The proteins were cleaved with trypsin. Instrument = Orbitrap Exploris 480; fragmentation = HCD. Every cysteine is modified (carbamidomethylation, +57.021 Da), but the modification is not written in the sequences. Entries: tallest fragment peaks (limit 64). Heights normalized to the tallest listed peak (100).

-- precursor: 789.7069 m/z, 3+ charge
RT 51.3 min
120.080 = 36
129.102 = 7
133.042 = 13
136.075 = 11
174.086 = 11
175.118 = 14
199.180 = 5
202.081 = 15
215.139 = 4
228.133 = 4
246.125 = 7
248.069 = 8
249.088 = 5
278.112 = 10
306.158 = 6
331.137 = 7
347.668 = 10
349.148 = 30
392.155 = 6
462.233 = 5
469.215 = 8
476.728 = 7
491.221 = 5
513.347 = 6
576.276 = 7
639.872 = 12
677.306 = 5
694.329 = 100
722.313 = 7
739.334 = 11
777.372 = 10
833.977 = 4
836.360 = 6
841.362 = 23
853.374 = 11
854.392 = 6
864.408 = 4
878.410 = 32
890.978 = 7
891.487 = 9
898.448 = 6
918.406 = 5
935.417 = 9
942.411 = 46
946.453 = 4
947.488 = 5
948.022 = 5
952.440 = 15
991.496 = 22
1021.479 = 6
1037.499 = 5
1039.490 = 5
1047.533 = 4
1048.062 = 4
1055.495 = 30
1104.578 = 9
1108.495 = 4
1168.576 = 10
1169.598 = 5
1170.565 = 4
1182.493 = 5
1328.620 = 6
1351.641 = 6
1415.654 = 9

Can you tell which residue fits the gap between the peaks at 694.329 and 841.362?
Spacing 147.033 -> methionine (M) with oxidation, residue mass 147.035.

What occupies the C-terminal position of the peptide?
Arginine, symbol R.

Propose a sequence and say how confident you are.
NSFLNYNVSCILTM[+15.9949]PQYMR
Probability: 90%

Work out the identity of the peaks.
- 120.08: imm F
- 133.04: imm C(cam)
- 136.08: imm Y
- 174.09: a2
- 175.12: y1
- 202.08: b2
- 215.14: int. LT
- 228.13: int. LN
- 248.07: int. SC
- 249.09: int. TM[+15.9949]
- 278.11: int. NY
- 306.16: y2
- 331.14: b3-H2O
- 347.67: y5 2+
- 349.15: b3
- 392.16: int. NYN
- 462.23: b4
- 469.22: y3
- 491.22: int. NYNV
- 576.28: b5
- 677.31: y5-NH3
- 694.33: y5
- 722.31: b6-NH3
- 739.33: b6
- 836.36: b7-NH3
- 841.36: y6
- 853.37: b7
- 878.41: y7-CH4SO
- 935.42: b8-NH3
- 942.41: y7
- 952.44: b8
- 991.50: y8-CH4SO
- 1021.48: b9-H2O
- 1037.50: y8-H2O
- 1039.49: b9
- 1055.50: y8
- 1104.58: y9-CH4SO
- 1168.58: y9
- 1182.49: b10-NH3
- 1328.62: y10
- 1351.64: y11-CH4SO
- 1415.65: y11

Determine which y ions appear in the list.
y1, y2, y3, y5, y6, y7, y8, y9, y10 and y11.